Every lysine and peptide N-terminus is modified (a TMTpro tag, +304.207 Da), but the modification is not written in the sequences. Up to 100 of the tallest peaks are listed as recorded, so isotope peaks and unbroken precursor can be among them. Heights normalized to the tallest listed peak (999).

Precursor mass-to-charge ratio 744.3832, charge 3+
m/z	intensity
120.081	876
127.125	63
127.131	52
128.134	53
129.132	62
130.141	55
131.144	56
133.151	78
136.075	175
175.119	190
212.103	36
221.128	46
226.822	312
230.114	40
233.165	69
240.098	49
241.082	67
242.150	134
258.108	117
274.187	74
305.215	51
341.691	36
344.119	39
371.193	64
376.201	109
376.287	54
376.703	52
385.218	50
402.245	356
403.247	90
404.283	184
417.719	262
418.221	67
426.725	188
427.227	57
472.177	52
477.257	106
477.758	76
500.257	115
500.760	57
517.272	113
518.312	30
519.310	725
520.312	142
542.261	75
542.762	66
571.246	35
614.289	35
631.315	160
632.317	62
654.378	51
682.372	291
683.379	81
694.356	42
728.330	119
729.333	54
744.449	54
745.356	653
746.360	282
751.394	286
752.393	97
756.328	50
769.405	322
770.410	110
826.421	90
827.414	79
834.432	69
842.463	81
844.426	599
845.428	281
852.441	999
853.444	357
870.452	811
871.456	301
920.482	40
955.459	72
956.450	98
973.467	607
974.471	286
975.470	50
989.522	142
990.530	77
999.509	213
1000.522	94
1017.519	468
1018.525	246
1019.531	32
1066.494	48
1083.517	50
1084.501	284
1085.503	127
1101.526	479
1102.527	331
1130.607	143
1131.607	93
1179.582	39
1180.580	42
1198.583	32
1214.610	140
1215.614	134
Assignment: VDYSTFLQEVNNDQVR, probability 99%
Elemental formula: C91[13C]7H152N24[15N]2O33
Calculated mass: 2230.1191 Da
Error: +3.9 ppm
Measured neutral mass: 2230.128 Da
What each peak is:
mz,ion
852.441,b(5)-H2O+
120.081,F immonium
870.452,b(5)+
519.310,b(2)+
973.467,y(8)+
844.426,y(7)+
1101.526,y(9)+
1017.519,b(6)+
853.444,b(5)-H2O+ iso1
402.245,y(3)+
1102.527,y(9)+ iso1
769.405,b(4)+
871.456,b(5)+ iso1
682.372,b(3)+
751.394,b(4)-H2O+
974.471,y(8)+ iso1
1084.501,y(9)-NH3+
845.428,y(7)+ iso1
1018.525,b(6)+ iso1
999.509,b(6)-H2O+
175.119,y(1)+
404.283,b(1)+
136.075,Y immonium
631.315,y(5)+
1130.607,b(7)+
989.522,a(6)+
520.312,b(2)+ iso1
1214.610,y(10)+
242.150,LQ internal
1215.614,y(10)+ iso1
1085.503,y(9)-NH3+ iso1
728.330,y(6)-NH3+
258.108,QE internal
517.272,y(4)+
770.410,b(4)+ iso1
956.450,y(8)-NH3+
752.393,b(4)-H2O+ iso1
1131.607,b(7)+ iso1
403.247,y(3)+ iso1
826.421,y(7)-H2O+
683.379,b(3)+ iso1
133.151,reporter
990.530,a(6)+ iso1
542.261,y(9)-H2O++
274.187,y(2)+
955.459,y(8)-H2O+
542.762,y(9)-H2O++ iso1
371.193,LQE internal
127.125,reporter
632.317,y(5)+ iso1
129.132,reporter
131.144,reporter
130.141,reporter
729.333,y(6)-NH3+ iso1
376.287,a(1)+
128.134,reporter
127.131,reporter
472.177,NNDQ internal
305.215,whole tag
654.378,a(3)+
385.218,y(3)-NH3+
1083.517,y(9)-H2O+
975.470,y(8)+ iso2
240.098,QE-H2O internal
230.114,QE-CO internal
344.119,NND internal
614.289,y(5)-NH3+
1019.531,b(6)+ iso2

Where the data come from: Protease for the digest: trypsin. The peptides were measured on Orbitrap Fusion Lumos.